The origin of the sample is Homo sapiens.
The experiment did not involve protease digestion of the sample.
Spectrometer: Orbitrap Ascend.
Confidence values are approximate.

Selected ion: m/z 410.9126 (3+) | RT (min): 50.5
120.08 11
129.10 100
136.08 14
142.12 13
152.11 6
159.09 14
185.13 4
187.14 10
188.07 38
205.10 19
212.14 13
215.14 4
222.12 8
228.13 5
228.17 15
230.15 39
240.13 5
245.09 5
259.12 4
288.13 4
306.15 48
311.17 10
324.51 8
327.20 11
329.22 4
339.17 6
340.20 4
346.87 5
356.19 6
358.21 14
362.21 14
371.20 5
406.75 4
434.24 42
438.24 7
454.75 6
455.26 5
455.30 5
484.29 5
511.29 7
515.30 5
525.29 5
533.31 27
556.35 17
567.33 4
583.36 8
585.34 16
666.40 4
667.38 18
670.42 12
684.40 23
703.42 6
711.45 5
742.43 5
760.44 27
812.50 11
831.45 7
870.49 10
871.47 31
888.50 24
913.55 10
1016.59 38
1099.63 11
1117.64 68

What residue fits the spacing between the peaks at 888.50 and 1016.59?
Gap of 128.09 observed, consistent with residue mass 128.09 for lysine (K).

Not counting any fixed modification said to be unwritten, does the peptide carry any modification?
No modification to report.

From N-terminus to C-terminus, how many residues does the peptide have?
It has 11 residues.

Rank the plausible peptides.
LTKQGGLVKTW - firm, 99%

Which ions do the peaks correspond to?
159.09	imm(W)
187.14	a2
205.10	y1
212.14	internal TK-18
215.14	b2
228.13	internal GGL
228.17	internal VK
230.15	internal TK
288.13	y2-18
306.15	y2
327.20	internal GGLV
329.22	internal VKT
340.20	internal TKQ-18
356.19	internal QGGL
358.21	internal TKQ
371.20	internal KQGG
434.24	y3
511.29	b5-17
515.30	y4-18
533.31	y4
567.33	b6-18
585.34	b6
703.42	y6
742.43	y7-18
760.44	y7
870.49	y8-18
871.47	y8-17
888.50	y8
1016.59	y9
1099.63	y10-18
1117.64	y10

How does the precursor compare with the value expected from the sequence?
Calculation gives m/z 410.9117, hence an error of +2.2 ppm.

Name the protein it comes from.
Dual adapter for phosphotyrosine and 3-phosphotyrosine and 3-phosphoinositide (DAPP1, Q9UN19), residues 171 to 181.

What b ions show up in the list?
b2 and b6.